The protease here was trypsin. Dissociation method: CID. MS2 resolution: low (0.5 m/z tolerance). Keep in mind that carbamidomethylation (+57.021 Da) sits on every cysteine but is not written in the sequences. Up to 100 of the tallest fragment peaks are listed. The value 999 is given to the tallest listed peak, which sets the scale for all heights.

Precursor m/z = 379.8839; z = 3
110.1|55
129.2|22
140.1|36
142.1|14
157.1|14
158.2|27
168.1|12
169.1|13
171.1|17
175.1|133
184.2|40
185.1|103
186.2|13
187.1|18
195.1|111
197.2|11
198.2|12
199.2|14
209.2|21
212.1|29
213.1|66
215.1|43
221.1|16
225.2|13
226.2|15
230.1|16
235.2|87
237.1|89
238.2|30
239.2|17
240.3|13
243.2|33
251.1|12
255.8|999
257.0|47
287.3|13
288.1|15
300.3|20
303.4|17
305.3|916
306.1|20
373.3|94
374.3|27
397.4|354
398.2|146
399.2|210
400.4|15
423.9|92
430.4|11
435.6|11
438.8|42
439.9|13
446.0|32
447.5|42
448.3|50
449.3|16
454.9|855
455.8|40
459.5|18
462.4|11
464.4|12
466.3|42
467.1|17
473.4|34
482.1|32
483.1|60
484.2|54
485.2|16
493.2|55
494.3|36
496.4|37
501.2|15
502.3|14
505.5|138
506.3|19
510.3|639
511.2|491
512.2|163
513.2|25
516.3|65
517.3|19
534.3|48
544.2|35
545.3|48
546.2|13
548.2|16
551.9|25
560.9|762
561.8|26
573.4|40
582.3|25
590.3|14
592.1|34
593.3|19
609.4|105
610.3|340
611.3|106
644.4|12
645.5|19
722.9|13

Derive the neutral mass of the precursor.
1136.630 Da, found by subtracting 1.00728 from the m/z and multiplying the difference by 3.

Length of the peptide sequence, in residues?
Residues: 10.

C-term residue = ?
R (arginine).

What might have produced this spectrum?
QTDAIVHVVR
How sure: 99%

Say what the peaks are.
ion	m/z
H immonium	110.1
y1	175.1
b2-18	212.1
b2-17	213.1
y4(2+)	255.8
y5(2+)	305.3
y3	373.3
y3 M+1	374.3
y7(2+)	397.4
b4-17	399.2
b4-17 M+1	400.4
b8-18(2+)	423.9
y8(2+)	454.9
y9(2+)	505.5
y4	510.3
y5	609.4
b6-18	610.3
b6-18 M+1	611.3

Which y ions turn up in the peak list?
y1, y3, y4, y5, y7, y8 and y9.

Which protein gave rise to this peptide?
Ribosome-binding ATPase YchF (ychF, A0A1Z3N6N9, Bdellovibrio bacteriovorus), residues 96 to 105.

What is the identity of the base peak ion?
m/z 255.8 is identified as y4(2+), representing the last 4 residues (HVVR), charge 2+.

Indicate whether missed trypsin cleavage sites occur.
Zero missed sites.